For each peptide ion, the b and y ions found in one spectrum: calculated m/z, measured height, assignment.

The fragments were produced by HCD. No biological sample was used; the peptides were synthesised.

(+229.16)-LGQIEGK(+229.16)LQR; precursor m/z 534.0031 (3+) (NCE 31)
[
175.119/73% = y1
303.178/5% = y2
343.254/27% = b1
400.276/5% = b2
415.774/97% = y5 2+
480.295/5% = y6 2+
536.837/11% = y7 2+
592.874/43% = b7 2+
600.867/5% = y8 2+
629.377/70% = y9 2+
641.418/24% = b4
649.416/43% = b8 2+
713.445/100% = b9 2+
770.461/46% = b5
830.541/8% = y5
1072.668/3% = y7
]

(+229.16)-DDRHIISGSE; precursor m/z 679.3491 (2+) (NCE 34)
[
148.060/8% = y1
235.092/7% = y2
292.114/3% = y3
345.197/100% = b1
379.146/3% = y4
433.738/36% = b5 2+
460.224/22% = b2
490.280/36% = b6 2+
492.230/5% = y5
533.796/15% = b7 2+
562.307/13% = b8 2+
605.314/5% = y6
605.823/17% = b9 2+
616.325/8% = b3
742.373/4% = y7
866.468/6% = b5
898.474/14% = y8
1013.501/22% = y9
]

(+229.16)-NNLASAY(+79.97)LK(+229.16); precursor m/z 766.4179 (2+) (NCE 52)
[
344.213/96% = b1
376.276/35% = y1
458.256/100% = b2
489.360/12% = y2
571.340/33% = b3
642.377/21% = b4
729.409/17% = b5
732.389/3% = y3
800.446/5% = b6
]

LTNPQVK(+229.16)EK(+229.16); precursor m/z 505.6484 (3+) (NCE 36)
[
215.139/6% = b2
329.182/1% = b3
376.276/16% = y1
431.792/26% = y3 2+
481.326/34% = y4 2+
505.318/27% = y2
545.355/18% = y5 2+
593.882/100% = y6 2+
650.903/24% = y7 2+
701.427/7% = y8 2+
862.576/3% = y3
961.645/2% = y4
]

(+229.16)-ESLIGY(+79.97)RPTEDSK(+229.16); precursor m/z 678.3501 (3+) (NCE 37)
[
359.213/39% = b1
376.276/16% = y1
446.245/24% = b2
453.243/16% = y6 2+
463.308/100% = y2
559.329/39% = b3
564.786/50% = b7 2+
578.335/30% = y3
613.313/2% = b8 2+
652.808/4% = y8 2+
681.319/19% = y9 2+
707.377/20% = y4
728.358/9% = b10 2+
729.434/18% = b5
737.861/18% = y10 2+
785.871/57% = b11 2+
794.403/9% = y11 2+
808.425/10% = y5
829.387/6% = b12 2+
837.919/22% = y12 2+
905.478/44% = y6
972.464/8% = b6
]

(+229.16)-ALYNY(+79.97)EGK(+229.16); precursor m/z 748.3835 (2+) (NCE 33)
[
301.207/100% = b1
376.276/27% = y1
414.291/83% = b2
433.297/51% = y2
460.210/2% = y5 2+
562.340/16% = y3
577.355/26% = b3
691.398/19% = b4
805.369/8% = y4
919.412/18% = y5
934.427/3% = b5
1063.470/5% = b6
1082.476/15% = y6
1195.560/5% = y7
]

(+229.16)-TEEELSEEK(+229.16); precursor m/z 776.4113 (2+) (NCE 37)
[
331.218/42% = b1
376.276/78% = y1
460.260/55% = b2
505.318/57% = y2
589.303/57% = b3
634.361/30% = y3
718.346/100% = b4
721.393/67% = y4
831.430/53% = b5
834.477/39% = y5
918.462/32% = b6
963.520/27% = y6
1047.504/34% = b7
1092.562/23% = y7
1176.547/33% = b8
1221.605/20% = y8
]